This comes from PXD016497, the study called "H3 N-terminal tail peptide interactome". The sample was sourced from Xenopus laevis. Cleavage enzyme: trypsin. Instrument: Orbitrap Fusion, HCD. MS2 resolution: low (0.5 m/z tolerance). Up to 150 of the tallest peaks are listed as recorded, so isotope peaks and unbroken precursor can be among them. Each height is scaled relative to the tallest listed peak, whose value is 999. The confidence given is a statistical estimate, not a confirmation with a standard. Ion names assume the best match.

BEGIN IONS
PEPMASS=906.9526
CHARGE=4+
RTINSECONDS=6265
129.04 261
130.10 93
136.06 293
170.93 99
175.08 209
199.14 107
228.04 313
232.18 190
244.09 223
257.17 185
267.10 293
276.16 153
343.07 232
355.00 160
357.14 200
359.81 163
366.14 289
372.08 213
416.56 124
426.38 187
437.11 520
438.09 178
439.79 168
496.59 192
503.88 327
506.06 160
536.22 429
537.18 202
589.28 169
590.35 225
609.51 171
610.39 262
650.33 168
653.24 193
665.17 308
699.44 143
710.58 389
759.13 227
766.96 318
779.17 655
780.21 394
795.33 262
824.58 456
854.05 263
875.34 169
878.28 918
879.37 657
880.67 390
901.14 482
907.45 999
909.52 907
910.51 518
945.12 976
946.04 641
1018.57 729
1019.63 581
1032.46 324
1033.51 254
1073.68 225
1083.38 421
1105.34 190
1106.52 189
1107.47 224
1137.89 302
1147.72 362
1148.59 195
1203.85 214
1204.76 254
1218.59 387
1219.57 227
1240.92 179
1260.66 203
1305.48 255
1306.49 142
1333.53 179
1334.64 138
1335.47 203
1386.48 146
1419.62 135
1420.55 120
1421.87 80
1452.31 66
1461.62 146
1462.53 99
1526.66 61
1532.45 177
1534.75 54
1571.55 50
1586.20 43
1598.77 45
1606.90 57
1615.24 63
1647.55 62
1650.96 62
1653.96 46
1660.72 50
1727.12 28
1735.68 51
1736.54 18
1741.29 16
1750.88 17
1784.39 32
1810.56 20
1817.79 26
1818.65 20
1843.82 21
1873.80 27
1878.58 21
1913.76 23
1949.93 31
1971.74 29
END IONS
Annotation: 945.12 y20++, 878.28 b8, 909.52 y19++, 1018.57 y21++, 879.37 b8 isotope, 779.17 b7, 437.11 b4, 824.58 y17++, 536.22 b5, 780.21 b7 isotope, 880.67 y18++, 710.58 y15++, 1218.59 y13 or b11, 1147.72 y12, 1032.46 y11, 766.96 y16++, 665.17 b6, 267.10 b2, 366.14 b3, 795.33 b14++, 1305.48 y14, 1033.51 y11 isotope, 343.07 y3-NH3, 1073.68 y22-H2O++, 1203.85 y24++ or b22++, 175.08 y1, 1260.66 y25++, 537.18 b5 isotope, 1148.59 y12 isotope, 653.24 y14++, 496.59 b9++, 232.18 y2, 1105.34 b10, 1333.53 b12, 438.09 b4 isotope, 1532.45 y16, 589.28 y6, 439.79 b8++, 1461.62 b13, 1306.49 y14 isotope, 1334.64 b12 isotope, 1419.62 y15, 1420.55 y15 isotope, 1462.53 b13 isotope, 1647.55 y17, 1817.79 y19, 1818.65 y19 isotope
Candidate: (+42.01)-SHVAVENVLNLDQQFAGLDLNSADAESGVAGTKGR
Posterior probability: 99%
PTMs: acetylation on the N-terminus
Chemical formula: C153H246N46O56
Share of listed intensity explained: 56%
Order taken from the database: S1-H2, L11-D12, S22-A23, A25-V29, A30-K33